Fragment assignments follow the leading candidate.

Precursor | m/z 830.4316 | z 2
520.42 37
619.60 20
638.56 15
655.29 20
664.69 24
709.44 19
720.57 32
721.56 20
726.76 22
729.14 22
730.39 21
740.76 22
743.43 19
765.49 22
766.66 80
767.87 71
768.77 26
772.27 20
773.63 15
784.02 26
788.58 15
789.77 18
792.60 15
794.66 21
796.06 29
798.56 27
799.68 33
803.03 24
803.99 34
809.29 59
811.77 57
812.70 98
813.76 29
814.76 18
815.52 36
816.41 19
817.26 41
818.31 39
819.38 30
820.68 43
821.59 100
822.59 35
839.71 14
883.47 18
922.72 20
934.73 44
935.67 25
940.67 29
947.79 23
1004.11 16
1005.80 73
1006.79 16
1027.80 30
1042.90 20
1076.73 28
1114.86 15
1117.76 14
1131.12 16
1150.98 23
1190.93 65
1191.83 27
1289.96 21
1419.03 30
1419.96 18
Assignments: 520.42 y4; 619.60 y5 +V; 720.57 y6 +T; 934.73 y8 +LT; 1005.80 y9 +A; 1076.73 y10 +A; 1190.93 y11 +N; 1289.96 y12 +V; 1419.03 y13 +E; 839.71 b8; 940.67 b9 +T; 638.56 b6-NH3; 922.72 b9-H2O; 721.56 y6+i; 935.67 y8+i; 1006.79 y9+i; 1191.83 y11+i; 1419.96 y13+i
Plausible peptides: {"IQEVNAALTTVSEER": 0.99}
Mods: none
Formula: C69H118N20O27
Monoisotopic mass: 1658.8475 Da
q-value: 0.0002
Taxon: Selaginella moellendorffii
Precursor neutral mass: 1658.849 Da
Stretches of unproven order: I1-Q2, S12-R15

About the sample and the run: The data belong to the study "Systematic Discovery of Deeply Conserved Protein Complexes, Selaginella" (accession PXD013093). The sample is from Selaginella moellendorffii. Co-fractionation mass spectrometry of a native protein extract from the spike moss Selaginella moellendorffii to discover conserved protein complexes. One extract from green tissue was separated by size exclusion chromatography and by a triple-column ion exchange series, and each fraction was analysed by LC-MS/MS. Sample conditions: run type: fraction series; material: green tissue; extract: native protein extract, size exclusion chromatography; fraction: SEC fraction 05. Protein cleavage by trypsin. Mass spectrometer: Orbitrap Fusion Lumos. Fragment masses are of low resolution, good to about 0.5 m/z.